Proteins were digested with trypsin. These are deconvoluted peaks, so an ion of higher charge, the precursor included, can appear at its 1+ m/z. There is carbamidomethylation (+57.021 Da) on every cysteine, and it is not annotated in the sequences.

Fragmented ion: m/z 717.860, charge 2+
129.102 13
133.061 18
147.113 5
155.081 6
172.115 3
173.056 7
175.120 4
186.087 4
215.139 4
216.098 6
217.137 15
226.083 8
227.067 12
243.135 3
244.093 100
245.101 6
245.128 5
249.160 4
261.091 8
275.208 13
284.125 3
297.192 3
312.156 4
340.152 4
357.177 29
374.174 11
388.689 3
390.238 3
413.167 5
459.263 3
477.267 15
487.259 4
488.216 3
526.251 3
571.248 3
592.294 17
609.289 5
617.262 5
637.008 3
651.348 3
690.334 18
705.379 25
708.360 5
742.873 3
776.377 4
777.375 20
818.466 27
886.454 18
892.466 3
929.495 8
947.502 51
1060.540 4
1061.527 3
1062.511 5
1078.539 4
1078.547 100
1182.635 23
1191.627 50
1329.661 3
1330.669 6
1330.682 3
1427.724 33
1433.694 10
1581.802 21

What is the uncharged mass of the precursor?
1433.705 Da. Working: subtract the proton mass 1.00728 from the m/z, then multiply by 2.

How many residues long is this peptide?
12 amino acid residues.

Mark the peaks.
  147.113 y1
  275.208 y2
  390.238 y3
  477.267 y4
  592.294 y5
  705.379 y6
  818.466 y7
  947.502 y8
  1078.547 y9
  1191.627 y10
  244.093 b2
  357.177 b3
  488.216 b4
  617.262 b5
  129.102 y1-H2O
  929.495 y8-H2O
  1060.540 y9-H2O
  1061.527 y9-NH3
  651.348 y11-H2O²⁺
  226.083 b2-H2O
  227.067 b2-NH3
  340.152 b3-NH3
  216.098 a2
  215.139 internal-EI-CO
  243.135 internal-EI
  261.091 internal-ME
  374.174 internal-IME
  487.259 internal-IMEI

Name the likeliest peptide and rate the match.
DQIMEIIDSDKK
How sure: 99%

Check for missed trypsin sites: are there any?
1 left uncut: after K11.

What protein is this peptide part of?
FACT complex subunit (LOC118267073, A0A9R0E4E5, Spodoptera frugiperda), residues 204 to 215; it is shared, with other genes numbering 2.

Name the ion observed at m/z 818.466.
m/z 818.466: y7, the last 7 residues (IIDSDKK), charge 1+.

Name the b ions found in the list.
b2, b3, b4 and b5.